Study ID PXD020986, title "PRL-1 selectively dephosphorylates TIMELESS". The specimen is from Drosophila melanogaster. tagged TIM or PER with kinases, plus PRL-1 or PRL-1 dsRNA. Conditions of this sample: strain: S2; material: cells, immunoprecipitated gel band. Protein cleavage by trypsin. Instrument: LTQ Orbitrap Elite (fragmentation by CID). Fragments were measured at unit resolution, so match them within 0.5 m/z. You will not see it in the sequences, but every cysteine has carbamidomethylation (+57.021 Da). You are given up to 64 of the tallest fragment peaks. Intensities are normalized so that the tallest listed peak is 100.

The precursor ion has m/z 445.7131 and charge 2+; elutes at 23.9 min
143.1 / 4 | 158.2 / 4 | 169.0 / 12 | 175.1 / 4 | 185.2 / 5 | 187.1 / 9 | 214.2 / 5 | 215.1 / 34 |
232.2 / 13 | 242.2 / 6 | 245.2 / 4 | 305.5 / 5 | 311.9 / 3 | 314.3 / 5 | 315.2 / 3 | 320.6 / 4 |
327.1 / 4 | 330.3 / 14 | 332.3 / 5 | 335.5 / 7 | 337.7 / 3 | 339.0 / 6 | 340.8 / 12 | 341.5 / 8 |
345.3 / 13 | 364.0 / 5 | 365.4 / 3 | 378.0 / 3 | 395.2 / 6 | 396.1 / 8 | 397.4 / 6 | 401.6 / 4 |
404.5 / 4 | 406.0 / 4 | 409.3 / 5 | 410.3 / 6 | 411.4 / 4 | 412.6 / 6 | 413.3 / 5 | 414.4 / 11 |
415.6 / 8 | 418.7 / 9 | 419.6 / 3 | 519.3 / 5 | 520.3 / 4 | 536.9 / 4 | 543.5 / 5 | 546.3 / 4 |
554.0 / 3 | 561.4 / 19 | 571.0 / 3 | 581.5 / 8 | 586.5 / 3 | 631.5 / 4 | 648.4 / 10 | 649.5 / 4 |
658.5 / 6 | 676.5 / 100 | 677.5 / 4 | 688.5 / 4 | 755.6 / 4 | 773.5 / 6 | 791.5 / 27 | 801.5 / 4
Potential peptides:
1. VDDESLGR, 99%
Mods: none
Elemental formula: C35H59N11O16
Theoretical neutral mass: 889.4141 Da
Mass error: -2.8 ppm
Share of listed intensity explained: 49%
Bonds covered: 6 of 7
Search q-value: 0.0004
Protein: Pre-mRNA-processing-splicing factor 8 (Prp8, A1Z8U0)
Species: Drosophila melanogaster
Measured neutral mass: 889.412 Da
Fragment ions:
175.1,y1
232.2,y2
345.3,y3
561.4,y5
676.5,y6
791.5,y7
215.1,b2
330.3,b3
546.3,b5
158.2,y1-NH3
214.2,y2-H2O
773.5,y7-H2O
187.1,a2
677.5,y6 isotope